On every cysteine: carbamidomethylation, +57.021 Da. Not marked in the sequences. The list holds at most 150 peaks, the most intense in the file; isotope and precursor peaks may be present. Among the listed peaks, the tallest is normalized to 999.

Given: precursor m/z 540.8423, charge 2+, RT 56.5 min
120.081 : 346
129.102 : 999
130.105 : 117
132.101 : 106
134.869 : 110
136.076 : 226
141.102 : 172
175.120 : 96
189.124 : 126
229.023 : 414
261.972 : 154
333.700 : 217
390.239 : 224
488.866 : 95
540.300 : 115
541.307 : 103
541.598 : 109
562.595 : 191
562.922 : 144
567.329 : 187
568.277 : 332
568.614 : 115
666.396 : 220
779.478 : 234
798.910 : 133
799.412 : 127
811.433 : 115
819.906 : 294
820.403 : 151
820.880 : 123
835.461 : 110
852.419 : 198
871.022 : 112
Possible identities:
- KTISHVIIGL (high)
Modifications: none
Calculated monoisotopic mass: 1079.6703 Da
Precursor mass error: -0.2 ppm
Species: Homo sapiens
Measured neutral mass: 1079.670 Da
Peak annotations:
132.101,y(1)
189.124,y(2)
333.700,b(6)²⁺
390.239,b(7)²⁺
567.329,b(5)
666.396,b(6)
779.478,b(7)

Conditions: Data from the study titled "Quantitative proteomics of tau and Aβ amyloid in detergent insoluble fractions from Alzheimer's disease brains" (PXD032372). Sample organism: Homo sapiens. Sample details: material: frontal cortex; clinical group: Alzheimer's disease. Digestion protease: Lys-N. Instrument and fragmentation method: Orbitrap Eclipse, HCD.